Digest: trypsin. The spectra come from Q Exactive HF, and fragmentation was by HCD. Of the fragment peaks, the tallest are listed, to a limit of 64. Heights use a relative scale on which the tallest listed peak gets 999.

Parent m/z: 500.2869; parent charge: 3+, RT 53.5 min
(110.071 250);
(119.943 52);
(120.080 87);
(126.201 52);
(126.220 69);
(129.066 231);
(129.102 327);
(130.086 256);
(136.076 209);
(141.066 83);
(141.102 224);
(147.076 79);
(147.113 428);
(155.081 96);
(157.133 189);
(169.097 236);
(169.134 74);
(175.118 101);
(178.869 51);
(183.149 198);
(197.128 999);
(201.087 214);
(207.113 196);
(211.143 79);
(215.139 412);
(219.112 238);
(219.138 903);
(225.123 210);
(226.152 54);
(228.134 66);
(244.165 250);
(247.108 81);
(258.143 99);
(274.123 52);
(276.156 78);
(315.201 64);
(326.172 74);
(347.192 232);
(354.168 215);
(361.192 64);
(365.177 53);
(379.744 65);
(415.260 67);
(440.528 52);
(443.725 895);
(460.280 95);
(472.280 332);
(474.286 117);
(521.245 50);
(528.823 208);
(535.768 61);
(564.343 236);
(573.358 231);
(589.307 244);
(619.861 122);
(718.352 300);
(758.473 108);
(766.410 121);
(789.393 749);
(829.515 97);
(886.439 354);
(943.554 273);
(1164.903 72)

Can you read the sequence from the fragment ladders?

Neutral mass 1497.839 Da (precursor m/z 500.2869, 3+).

y series from the C-terminal end, starting value H2O + H+ (19.018):
y1 147.113: +128.095 = K
y2 276.156: +129.043 = E
y3 347.192: +71.036 = A
y4 460.280: +113.088 = L/I
y5 573.358: +113.078 = L/I
y6 758.473: +185.115 = K(+57.02)
y7 829.515: +71.042 = A
y8 943.554: +114.039 = N
Final y -> MH+: 555.29 = an unassigned stretch

Sequence with mass gaps: [555.29]NAK(+57.02)LLAEK. Any L could be I.

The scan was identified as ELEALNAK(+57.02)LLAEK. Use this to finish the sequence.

555.29: ELEAL, 555.290 by calculation
The whole peptide comes to 1497.840 Da, against 1497.839 measured.

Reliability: 90%
Peak annotations: 129.102 (y1-H2O+), 130.086 (y1-NH3+), 147.113 (y1+), 215.139 (a2+), 225.123 (b2-H2O+), 258.143 (y2-H2O+), 276.156 (y2+), 347.192 (y3+), 354.168 (b3-H2O+), 379.744 (y6++), 415.260 (y7++), 460.280 (y4+), 472.280 (y8++), 528.823 (y9++), 564.343 (y10++), 573.358 (y5+), 619.861 (y11-H2O++), 758.473 (y6+), 829.515 (y7+), 943.554 (y8+)